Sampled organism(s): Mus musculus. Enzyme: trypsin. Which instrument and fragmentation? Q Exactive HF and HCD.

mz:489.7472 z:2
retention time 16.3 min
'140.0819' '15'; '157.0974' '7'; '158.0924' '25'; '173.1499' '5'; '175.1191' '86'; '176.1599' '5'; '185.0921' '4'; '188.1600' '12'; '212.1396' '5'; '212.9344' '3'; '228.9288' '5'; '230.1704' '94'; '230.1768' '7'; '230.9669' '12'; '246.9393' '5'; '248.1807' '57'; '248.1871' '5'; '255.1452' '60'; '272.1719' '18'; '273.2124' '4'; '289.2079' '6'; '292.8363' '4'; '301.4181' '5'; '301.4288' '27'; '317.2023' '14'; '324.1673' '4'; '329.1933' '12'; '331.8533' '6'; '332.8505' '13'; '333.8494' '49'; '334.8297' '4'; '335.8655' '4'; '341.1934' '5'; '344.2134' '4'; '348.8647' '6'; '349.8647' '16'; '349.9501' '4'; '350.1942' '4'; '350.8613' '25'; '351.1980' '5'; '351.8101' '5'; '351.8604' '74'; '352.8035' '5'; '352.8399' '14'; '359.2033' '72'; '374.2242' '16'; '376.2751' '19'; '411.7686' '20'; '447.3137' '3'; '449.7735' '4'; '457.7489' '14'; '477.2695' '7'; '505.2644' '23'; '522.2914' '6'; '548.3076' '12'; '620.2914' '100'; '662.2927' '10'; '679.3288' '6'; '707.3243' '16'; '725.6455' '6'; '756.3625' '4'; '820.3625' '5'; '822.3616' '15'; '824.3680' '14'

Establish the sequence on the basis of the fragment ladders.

The precursor, m/z 489.7472 with charge state 2+, has neutral mass 977.480 Da.

y ions in order from the C-terminus, measured from water plus a proton (19.018):
y1 175.1191: +156.1013 = R
y2 272.1719: +97.0528 = P
y3 359.2033: +87.0314 = S
y 662.2927: +303.0894 = a gap of unknown composition
MH+ minus the last y ion: 316.19 = S with the terminal +229.16

Starting from a proton (1.007), the b series reads from the N-terminus:
b1 317.2023: +316.1950 = S with the terminal +229.16
b2 374.2242: +57.0219 = G
b3 505.2644: +131.0402 = M
b4 620.2914: +115.0270 = D
b5 707.3243: +87.0329 = S
Step from the final b ion to the whole peptide (MH+ - H2O): 253.15 = perhaps P + R (order unknown)

Result: (tmt)-SGMDSPR, 977.480 Da (calculated).

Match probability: 0.99
Explained peaks: 157.0974 is int(SP-CO) | 158.0924 is y1-NH3 | 175.1191 is y1 | 185.0921 is int(SP) | 230.1704 is intact tag | 255.1452 is y2-NH3 | 272.1719 is y2 | 289.2079 is a1 | 317.2023 is b1 | 341.1934 is y3-H2O | 359.2033 is y3 | 374.2242 is b2 | 477.2695 is a3 | 505.2644 is b3 | 620.2914 is b4 | 662.2927 is y6 | 679.3288 is a5 | 707.3243 is b5